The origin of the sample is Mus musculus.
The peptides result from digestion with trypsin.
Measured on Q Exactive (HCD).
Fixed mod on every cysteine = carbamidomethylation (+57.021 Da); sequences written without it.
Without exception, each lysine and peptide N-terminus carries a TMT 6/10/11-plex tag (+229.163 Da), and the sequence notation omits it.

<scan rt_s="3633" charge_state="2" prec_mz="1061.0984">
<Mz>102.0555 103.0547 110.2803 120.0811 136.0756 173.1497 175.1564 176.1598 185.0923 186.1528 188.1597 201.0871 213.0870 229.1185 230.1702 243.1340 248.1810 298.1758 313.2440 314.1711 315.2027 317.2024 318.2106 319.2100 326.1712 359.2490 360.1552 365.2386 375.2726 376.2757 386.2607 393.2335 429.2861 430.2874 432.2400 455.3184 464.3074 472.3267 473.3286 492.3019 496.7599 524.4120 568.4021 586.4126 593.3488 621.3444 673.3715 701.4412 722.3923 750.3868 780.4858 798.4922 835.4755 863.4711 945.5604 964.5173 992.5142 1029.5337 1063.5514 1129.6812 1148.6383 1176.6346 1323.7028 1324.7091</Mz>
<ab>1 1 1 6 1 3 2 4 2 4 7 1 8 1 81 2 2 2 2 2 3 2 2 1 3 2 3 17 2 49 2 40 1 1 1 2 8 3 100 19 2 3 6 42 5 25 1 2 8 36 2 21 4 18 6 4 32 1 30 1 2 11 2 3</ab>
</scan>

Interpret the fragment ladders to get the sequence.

The precursor at m/z 1061.0984, charge 2+, has a neutral mass of 2120.182 Da.

The y-ion series, read from the C-terminus, with a start of 19.018 (water plus a proton):
y1 376.2757: +357.2579 = K(+229.16)
y2 473.3286: +97.0529 = P
y3 586.4126: +113.0840 = L/I
y4 701.4412: +115.0286 = D
y5 798.4922: +97.0510 = P
y6 945.5604: +147.0682 = F
y8 1129.6812: +184.1208 = possibly A + L/I (order not shown)
Last y ion to MH+: 991.51 = an unread stretch

With a proton (1.007) as the starting point, the b ladder from the N-terminus reads:
b1 393.2335: +392.2262 = Y with the terminal +229.16
b2 492.3019: +99.0684 = V
b3 621.3444: +129.0425 = E
b4 750.3868: +129.0424 = E
b5 863.4711: +113.0843 = L/I
b6 992.5142: +129.0431 = E
b7 1063.5514: +71.0372 = A
b8 1176.6346: +113.0832 = L/I
b9 1323.7028: +147.0682 = F

YVEELEALFPDLPK is the matched peptide, and its calculated mass is 2120.181 Da. The mass differences alone cannot distinguish L from I.

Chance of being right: 99%
Identified fragments:
ion	m/z
y1	376.2757
y2	473.3286
y3	586.4126
y4	701.4412
y5	798.4922
y6	945.5604
y8	1129.6812
b1	393.2335
b2	492.3019
b3	621.3444
b4	750.3868
b5	863.4711
b6	992.5142
b7	1063.5514
b8	1176.6346
b9	1323.7028
y1-NH3	359.2490
y2-H2O	455.3184
y3-H2O	568.4021
y5-H2O	780.4858
a1	365.2386
a2	464.3074
a3	593.3488
a4	722.3923
a5	835.4755
a6	964.5173
a8	1148.6383
PD-CO internal	185.0923
EA internal	201.0871
PD internal	213.0870
VE internal	229.1185
EL internal	243.1340
LEA internal	314.1711
PDL internal	326.1712
FPD internal	360.1552
E immonium	102.0555
F immonium	120.0811
Y immonium	136.0756
intact tag	230.1702
b9 isotope	1324.7091